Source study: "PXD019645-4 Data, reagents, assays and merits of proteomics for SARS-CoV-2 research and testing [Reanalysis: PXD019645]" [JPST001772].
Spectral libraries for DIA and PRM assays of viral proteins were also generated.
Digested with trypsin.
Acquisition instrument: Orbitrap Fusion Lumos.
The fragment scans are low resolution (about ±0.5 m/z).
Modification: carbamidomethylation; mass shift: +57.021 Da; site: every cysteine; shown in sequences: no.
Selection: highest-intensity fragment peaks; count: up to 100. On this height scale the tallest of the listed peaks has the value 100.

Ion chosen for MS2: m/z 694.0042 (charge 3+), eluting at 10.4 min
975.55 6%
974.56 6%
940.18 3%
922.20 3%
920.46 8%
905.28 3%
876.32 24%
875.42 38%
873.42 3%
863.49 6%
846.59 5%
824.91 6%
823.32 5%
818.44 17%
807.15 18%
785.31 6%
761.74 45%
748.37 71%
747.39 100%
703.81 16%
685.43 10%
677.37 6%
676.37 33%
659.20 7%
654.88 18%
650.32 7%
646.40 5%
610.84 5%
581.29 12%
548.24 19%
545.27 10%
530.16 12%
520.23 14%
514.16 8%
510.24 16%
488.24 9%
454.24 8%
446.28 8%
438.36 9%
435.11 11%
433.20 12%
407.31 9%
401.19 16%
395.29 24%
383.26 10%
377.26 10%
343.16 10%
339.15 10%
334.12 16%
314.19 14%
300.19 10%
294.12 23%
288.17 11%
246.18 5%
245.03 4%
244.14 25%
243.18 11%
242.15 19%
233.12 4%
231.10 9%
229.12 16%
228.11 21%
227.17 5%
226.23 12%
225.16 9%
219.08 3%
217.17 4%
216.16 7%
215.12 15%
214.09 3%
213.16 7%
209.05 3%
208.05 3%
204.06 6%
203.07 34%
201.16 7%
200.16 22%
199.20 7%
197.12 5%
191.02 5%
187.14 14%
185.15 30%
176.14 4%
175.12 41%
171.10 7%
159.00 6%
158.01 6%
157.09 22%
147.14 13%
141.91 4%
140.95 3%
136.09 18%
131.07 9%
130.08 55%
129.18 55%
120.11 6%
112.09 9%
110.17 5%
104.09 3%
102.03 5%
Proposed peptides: {"TTENIDVSMDVKPSWTTR": "99%"}
Modified residues: none | Formula: C88H142N24O32S | Monoisotopic mass: 2078.9943 Da | Explained intensity: 30% | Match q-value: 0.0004 | Residues whose order the peaks leave open: E3-N4, V7-S8, M9-D10, S14-W15
Peak identities:
104.09 → Imm-M
157.09 → y(1)-H2O
159.00 → Imm-W
175.12 → y(1)
185.15 → b(2)-H2O
203.07 → b(2)
314.19 → b(3)-H2O
377.26 → y(3)
438.36 → y(7)^2+
446.28 → b(4)
610.84 → y(10)^2+
650.32 → y(5)
703.81 → y(12)^2+
747.39 → y(6)
761.74 → y(13)^2+
875.42 → y(7)
876.32 → y(7) isotope
974.56 → y(8)